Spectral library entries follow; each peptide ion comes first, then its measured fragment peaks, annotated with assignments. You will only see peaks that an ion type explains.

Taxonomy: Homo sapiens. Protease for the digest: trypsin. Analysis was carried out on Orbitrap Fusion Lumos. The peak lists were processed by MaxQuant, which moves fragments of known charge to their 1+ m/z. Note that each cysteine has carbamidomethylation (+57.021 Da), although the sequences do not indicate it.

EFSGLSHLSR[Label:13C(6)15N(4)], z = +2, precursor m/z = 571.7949
110.071 = 130 <H immonium>
120.081 = 167 <F immonium>
185.127 = 88 <y1>
249.123 = 321 <a2>
272.159 = 101 <y2>
277.118 = 87 <b2>
385.244 = 88 <y3>
403.163 = 68 <b4-H2O>
522.303 = 148 <y4>
609.335 = 505 <y5>
779.440 = 336 <y7>
866.473 = 1000 <y8>
1013.540 = 142 <y9>
Confidence: confident

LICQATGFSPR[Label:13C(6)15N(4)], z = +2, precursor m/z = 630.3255
133.043 = 63 <C(cam) immonium>
185.127 = 30 <y1>
199.180 = 199 <a2>
227.175 = 79 <b2>
274.121 = 15 <int. IC>
282.181 = 55 <y2>
289.096 = 117 <int. CQ>
360.133 = 45 <int. CQA>
369.212 = 76 <y3>
387.207 = 78 <b3>
402.181 = 17 <int. ICQ>
428.223 = 13 <y8-H2O++>
461.182 = 16 <int. CQAT>
515.267 = 20 <b4>
516.280 = 29 <y4>
573.302 = 150 <y5>
573.784 = 20 <y10++>
586.302 = 26 <b5>
621.324 = 25 <prec-H2O++>
674.350 = 277 <y6>
745.388 = 297 <y7>
873.446 = 331 <y8>
1015.469 = 14 <y9-H2O>
1033.478 = 1000 <y9>
Confidence: confident

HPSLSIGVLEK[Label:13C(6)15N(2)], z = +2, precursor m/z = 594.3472
110.071 = 341 <H immonium>
137.116 = 93 <y1-H2O>
155.127 = 128 <y1>
235.119 = 456 <b2>
266.159 = 66 <y2-H2O>
397.253 = 66 <y3>
553.343 = 65 <y5>
753.461 = 84 <y7>
773.432 = 61 <b8-H2O>
791.442 = 166 <b8>
866.547 = 101 <y8>
886.513 = 103 <b9-H2O>
904.529 = 66 <b9>
935.567 = 138 <y9-H2O>
953.575 = 392 <y9>
1015.558 = 58 <b10-H2O>
1033.572 = 86 <b10>
1050.629 = 1000 <y10>
1187.686 = 810 <prec>
Confidence: confident

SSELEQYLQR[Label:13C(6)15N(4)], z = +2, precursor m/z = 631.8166
136.076 = 186 <Y immonium>
147.076 = 57 <a2>
175.071 = 113 <b2>
185.128 = 481 <y1>
286.103 = 353 <b3-H2O>
304.114 = 288 <b3>
313.186 = 142 <y2>
371.193 = 81 <int. LEQ>
426.270 = 192 <y3>
589.333 = 370 <y4>
717.392 = 612 <y5>
846.434 = 1000 <y6>
959.519 = 642 <y7>
1088.561 = 232 <y8>
Confidence: confident

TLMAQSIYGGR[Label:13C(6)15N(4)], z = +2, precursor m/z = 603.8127
136.076 = 69 <Y immonium>
175.090 = 36 <int. MA-CO>
183.113 = 87 <int. SI-H2O>
187.144 = 662 <a2>
201.124 = 95 <int. SI>
203.085 = 37 <int. MA>
215.139 = 429 <b2>
299.171 = 62 <y3>
331.143 = 51 <int. MAQ>
346.180 = 137 <b3>
417.217 = 64 <b4>
462.234 = 176 <y4>
575.320 = 59 <y5>
662.350 = 374 <y6>
790.410 = 437 <y7>
861.447 = 742 <y8>
992.487 = 1000 <y9>
1206.616 = 760 <prec>
Confidence: confident